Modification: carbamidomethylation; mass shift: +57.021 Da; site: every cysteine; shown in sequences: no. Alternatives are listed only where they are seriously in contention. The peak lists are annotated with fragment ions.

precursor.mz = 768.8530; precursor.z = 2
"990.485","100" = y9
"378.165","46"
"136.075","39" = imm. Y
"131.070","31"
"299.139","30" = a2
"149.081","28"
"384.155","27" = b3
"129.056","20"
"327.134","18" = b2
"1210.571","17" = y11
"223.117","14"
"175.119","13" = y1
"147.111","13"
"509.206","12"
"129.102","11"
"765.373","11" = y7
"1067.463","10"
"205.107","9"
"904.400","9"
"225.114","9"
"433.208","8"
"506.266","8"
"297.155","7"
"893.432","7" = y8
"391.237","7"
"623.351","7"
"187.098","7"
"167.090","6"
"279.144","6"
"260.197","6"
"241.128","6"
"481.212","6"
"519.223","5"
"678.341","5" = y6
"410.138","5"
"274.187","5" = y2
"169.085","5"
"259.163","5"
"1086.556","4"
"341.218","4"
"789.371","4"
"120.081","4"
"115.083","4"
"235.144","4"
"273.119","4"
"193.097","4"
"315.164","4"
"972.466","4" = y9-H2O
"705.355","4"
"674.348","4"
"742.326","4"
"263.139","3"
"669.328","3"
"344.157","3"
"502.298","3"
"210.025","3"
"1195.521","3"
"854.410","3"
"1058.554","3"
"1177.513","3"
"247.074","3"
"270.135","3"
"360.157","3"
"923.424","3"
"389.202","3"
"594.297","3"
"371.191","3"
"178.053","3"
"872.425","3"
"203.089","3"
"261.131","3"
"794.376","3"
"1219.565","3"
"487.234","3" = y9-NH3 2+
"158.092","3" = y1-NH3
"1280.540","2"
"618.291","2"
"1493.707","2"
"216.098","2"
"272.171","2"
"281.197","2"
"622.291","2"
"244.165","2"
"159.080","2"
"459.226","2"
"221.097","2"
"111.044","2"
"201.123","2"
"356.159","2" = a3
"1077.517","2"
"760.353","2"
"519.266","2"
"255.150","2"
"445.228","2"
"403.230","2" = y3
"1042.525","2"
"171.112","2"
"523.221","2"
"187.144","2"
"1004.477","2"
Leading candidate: YYGYPQSSTSEVR
Estimated probability: 99%
Mods: none
Chemical formula: C68H97N17O24
Precursor mass error: +1.4 ppm
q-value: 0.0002
Order not shown by the fragments: S8-S10
Probably co-isolated: ASNAQYDDGDVLDR/2 at m/z 769.84, with b3 (273.119), b4 (344.157), y4 (502.298), y6 (674.348), y7 (789.371), y8 (904.400), y9 (1067.463), y10 (1195.521)

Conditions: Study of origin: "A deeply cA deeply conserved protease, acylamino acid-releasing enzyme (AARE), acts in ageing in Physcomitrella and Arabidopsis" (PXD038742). Conditions of this sample: organism: Physcomitrella patens. The digesting enzyme was trypsin. MS/MS acquired on Q Exactive.